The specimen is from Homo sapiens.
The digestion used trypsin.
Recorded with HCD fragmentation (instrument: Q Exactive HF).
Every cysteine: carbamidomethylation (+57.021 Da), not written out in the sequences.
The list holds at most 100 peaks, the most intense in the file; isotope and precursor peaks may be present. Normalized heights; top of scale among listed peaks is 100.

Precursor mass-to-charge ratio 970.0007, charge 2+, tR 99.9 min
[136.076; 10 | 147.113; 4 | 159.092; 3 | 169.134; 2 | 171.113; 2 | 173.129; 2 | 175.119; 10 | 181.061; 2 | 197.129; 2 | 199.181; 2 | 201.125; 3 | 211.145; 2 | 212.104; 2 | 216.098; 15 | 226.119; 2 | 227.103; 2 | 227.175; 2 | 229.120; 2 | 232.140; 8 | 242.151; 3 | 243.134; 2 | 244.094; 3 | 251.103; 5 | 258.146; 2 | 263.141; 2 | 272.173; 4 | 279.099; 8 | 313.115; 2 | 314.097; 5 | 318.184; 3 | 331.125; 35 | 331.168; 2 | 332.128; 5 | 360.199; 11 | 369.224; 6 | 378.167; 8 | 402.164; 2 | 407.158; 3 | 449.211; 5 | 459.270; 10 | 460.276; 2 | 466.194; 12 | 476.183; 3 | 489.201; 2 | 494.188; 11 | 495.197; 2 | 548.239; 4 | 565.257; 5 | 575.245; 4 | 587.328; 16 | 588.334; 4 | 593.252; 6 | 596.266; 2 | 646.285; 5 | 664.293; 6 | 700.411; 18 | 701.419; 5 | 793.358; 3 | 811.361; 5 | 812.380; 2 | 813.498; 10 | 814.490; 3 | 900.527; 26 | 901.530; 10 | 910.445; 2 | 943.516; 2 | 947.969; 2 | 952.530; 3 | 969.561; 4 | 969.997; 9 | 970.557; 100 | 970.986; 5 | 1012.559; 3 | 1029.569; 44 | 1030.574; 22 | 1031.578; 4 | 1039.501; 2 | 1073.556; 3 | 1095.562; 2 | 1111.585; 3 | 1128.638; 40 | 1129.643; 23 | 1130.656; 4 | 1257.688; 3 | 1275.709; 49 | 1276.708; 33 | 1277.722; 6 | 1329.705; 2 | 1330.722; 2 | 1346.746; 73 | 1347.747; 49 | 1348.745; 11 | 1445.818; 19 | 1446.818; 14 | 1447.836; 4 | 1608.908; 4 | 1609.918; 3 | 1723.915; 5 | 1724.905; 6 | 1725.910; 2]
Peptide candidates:
1) SQDYVAFVESLLQVQGR (0.99)
Modified residues: none
Elemental formula: C86H135N23O28
Calculated monoisotopic mass: 1937.9847 Da
Bond coverage: 15 of 16
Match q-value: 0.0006
Protein's organism: Homo sapiens
Neutral mass: 1937.987 Da
Ion assignments:
136.076 imm. Y
171.113 VA internal
173.129 SL-CO internal
175.119 y(1)+
199.181 LL-CO internal
201.125 SL internal
216.098 b(2)+
227.175 LL internal
229.120 VE internal
232.140 y(2)+
242.151 LQ internal
244.094 QD internal
251.103 DY-CO internal
263.141 YV internal
279.099 DY internal
313.115 b(3)-H2O+
314.097 b(3)-NH3+
318.184 VAF internal
331.125 b(3)+
332.128 b(3)+ isotope
360.199 y(3)+
378.167 DYV internal
407.158 QDY internal
459.270 y(4)+
460.276 y(4)+ isotope
466.194 a(4)+
476.183 b(4)-H2O+
494.188 b(4)+
575.245 b(5)-H2O+
587.328 y(5)+
588.334 y(5)+ isotope
593.252 b(5)+
646.285 b(6)-H2O+
664.293 b(6)+
700.411 y(6)+
701.419 y(6)+ isotope
793.358 b(7)-H2O+
811.361 b(7)+
813.498 y(7)+
900.527 y(8)+
901.530 y(8)+ isotope
969.997 precursor++
1029.569 y(9)+
1030.574 y(9)+ isotope
1031.578 y(9)+ 2nd isotope
1128.638 y(10)+
1129.643 y(10)+ isotope
1130.656 y(10)+ 2nd isotope
1257.688 y(11)-H2O+
1275.709 y(11)+
1276.708 y(11)+ isotope
1277.722 y(11)+ 2nd isotope
1346.746 y(12)+
1347.747 y(12)+ isotope
1348.745 y(12)+ 2nd isotope
1445.818 y(13)+
1446.818 y(13)+ isotope
1723.915 y(15)+
1724.905 y(15)+ isotope
1725.910 y(15)+ 2nd isotope